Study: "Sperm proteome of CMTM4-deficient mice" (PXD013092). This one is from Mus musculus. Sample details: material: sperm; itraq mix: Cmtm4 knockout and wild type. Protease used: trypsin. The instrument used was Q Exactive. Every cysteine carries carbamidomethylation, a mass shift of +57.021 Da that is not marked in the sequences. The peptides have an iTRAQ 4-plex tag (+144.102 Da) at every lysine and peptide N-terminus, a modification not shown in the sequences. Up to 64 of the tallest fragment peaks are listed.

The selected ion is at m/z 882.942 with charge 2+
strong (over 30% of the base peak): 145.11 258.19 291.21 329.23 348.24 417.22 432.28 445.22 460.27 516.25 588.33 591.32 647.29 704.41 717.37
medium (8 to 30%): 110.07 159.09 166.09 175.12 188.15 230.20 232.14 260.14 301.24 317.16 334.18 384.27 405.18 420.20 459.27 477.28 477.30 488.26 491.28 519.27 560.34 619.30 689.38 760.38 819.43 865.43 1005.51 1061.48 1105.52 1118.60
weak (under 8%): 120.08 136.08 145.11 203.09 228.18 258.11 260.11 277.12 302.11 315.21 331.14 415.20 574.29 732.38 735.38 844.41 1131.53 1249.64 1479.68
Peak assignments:
145.11 → intact tag
159.09 → imm W
203.09 → internal AM
232.14 → a_1
260.14 → b_1
291.21 → y_1
302.11 → internal WD
317.16 → b_2
331.14 → internal QAM
348.24 → y_2
415.20 → internal LWD
417.22 → a_3
445.22 → b_3
459.27 → y_3-H2O
477.28 → y_3
488.26 → a_4
516.25 → b_4
574.29 → y_4-NH3
591.32 → y_4
619.30 → a_5
647.29 → b_5
704.41 → y_5
732.38 → a_6
760.38 → b_6
819.43 → y_6
1005.51 → y_7
1061.48 → b_8
1118.60 → y_8
1249.64 → y_9
Candidate peptides:
1. DGQAMLWDLNEGK (confidence 99%)
Mods: only the fixed ones | Intensity explained: 51% | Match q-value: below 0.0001 | Precursor neutral mass: 1763.869 Da | Order taken from the database: none